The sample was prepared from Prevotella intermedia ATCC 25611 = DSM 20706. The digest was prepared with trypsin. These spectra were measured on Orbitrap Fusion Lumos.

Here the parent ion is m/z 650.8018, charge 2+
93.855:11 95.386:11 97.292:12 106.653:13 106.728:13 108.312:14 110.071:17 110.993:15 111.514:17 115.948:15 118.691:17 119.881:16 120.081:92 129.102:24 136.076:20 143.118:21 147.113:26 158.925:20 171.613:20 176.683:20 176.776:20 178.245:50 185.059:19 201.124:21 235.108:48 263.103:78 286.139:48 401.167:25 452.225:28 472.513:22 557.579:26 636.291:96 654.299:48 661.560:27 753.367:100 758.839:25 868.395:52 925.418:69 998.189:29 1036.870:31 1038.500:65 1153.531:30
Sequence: FDLGDVW[Oxidation]NYR, 0.90
Modified residues: oxidation on W7; Formula: C60H81N15O18; Calculated monoisotopic mass: 1299.5884 Da; Precursor mass error: +0.5 ppm; Cleavages seen: 7 of 9; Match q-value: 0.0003; Measured neutral mass: 1299.589 Da; Residues whose order the peaks leave open: N8-R10
Explained peaks: [(753.367, "y(5)"), (636.291, "y(4)-H2O"), (120.081, "F immonium"), (263.103, "b(2)"), (925.418, "y(7)"), (1038.500, "y(8)"), (868.395, "y(6)"), (286.139, "internal DLG"), (654.299, "y(4)"), (235.108, "a(2)"), (1153.531, "y(9)"), (452.225, "y(3)"), (401.167, "internal DLGD"), (136.076, "Y immonium")]